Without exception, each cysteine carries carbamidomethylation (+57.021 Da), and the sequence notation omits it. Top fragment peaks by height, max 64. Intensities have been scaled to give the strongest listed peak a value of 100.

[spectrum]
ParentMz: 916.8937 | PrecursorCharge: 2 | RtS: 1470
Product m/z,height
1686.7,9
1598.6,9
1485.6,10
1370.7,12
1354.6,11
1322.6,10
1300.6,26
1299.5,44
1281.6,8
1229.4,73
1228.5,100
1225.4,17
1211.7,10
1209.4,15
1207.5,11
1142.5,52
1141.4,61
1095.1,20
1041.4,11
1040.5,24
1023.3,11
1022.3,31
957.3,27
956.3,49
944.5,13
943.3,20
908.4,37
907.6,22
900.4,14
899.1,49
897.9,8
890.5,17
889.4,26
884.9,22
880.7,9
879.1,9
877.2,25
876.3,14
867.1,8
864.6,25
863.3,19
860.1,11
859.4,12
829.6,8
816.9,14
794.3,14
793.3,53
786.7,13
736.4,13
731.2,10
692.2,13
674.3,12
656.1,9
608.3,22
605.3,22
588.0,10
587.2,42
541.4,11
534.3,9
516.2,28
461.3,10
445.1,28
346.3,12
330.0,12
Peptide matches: {"EAM[Oxidation]DAASGQYGQFDGAAK": 0.99}
Elemental formula: C76H113N21O30S
Bond coverage: 12 of 17
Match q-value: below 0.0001
Species: Eubacterium limosum
Precursor neutral mass: 1831.773 Da
Residues whose order the peaks leave open: E1-A2, G8-Q9, D14-A17
Peak identities:
330.0 b3-H2O+
445.1 b4-H2O+
461.3 y5+
516.2 b5-H2O+
587.2 b6-H2O+
605.3 b6+
608.3 y6+
674.3 b7-H2O+
692.2 b7+
731.2 b8-H2O+
736.4 y7+
793.3 y8+
794.3 y8+ 13C
816.9 y16++
877.2 b9+
956.3 y9+
957.3 y9+ 13C
1022.3 b10-H2O+
1141.4 y11+
1142.5 y11+ 13C
1225.4 b12+
1228.5 y12+
1229.4 y12+ 13C
1281.6 y13-H2O+
1299.5 y13+
1300.6 y13+ 13C
1370.7 y14+
1485.6 y15+
1598.6 b16-NH3+
1686.7 b17+

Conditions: The sample was sourced from Eubacterium limosum. Conditions of this sample: strain: ATCC 8486; genome: CP019962.1; material: cells; treatment: gamma-butyrobetaine as growth substrate; dose: 50 mM; medium: defined anaerobic low salt medium. Peptides were generated by digestion with trypsin. Instrument: Orbitrap Fusion. Low-resolution MS/MS; allow 0.5 m/z on fragment masses.